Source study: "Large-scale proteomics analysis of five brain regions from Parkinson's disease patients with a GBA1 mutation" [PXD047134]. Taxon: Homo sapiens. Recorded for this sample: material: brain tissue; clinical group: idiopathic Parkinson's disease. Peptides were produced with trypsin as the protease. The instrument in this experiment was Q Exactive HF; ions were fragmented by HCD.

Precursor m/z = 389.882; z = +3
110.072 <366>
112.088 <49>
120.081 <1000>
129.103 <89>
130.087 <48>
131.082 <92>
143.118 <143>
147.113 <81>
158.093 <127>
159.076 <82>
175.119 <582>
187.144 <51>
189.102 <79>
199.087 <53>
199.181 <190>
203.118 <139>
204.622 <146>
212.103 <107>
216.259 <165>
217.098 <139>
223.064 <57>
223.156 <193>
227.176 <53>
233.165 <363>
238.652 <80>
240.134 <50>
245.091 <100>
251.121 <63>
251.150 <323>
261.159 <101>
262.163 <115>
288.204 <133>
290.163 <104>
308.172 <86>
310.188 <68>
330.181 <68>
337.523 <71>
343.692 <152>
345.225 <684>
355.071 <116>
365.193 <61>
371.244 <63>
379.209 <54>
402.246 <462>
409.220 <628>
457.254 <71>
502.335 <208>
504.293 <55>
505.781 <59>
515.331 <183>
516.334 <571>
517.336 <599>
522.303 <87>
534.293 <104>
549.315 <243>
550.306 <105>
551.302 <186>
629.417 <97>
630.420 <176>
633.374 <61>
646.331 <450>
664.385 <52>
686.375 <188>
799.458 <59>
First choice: HLGTLN[Ammonia-loss]FGGIR [0.90]
Modifications: ammonia loss on N6; Elemental formula: C53H82N16O14; Calculated monoisotopic mass: 1166.6196 Da; Matched intensity: 52%; Backbone bonds with an ion: 9 of 10; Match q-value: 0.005; From protein: V-type proton ATPase 116 kDa subunit a 1 (ATP6V0A1, Q93050); Location: 667-677; Taxon: Homo sapiens; Neutral mass: 1166.624 Da
Assigned peaks:
- 110.072: immonium H
- 112.088: immonium R-NH3
- 120.081: immonium F
- 131.082: GT-CO internal
- 158.093: y1-NH3
- 159.076: GT internal
- 175.119: y1
- 217.098: N[Ammonia-loss]F-CO internal
- 223.156: a2
- 245.091: N[Ammonia-loss]F internal
- 251.150: b2
- 288.204: y2
- 290.163: b3-H2O
- 308.172: b3
- 345.225: y3
- 402.246: y4
- 409.220: b4
- 504.293: b5-H2O
- 522.303: b5
- 549.315: y5
- 646.331: y6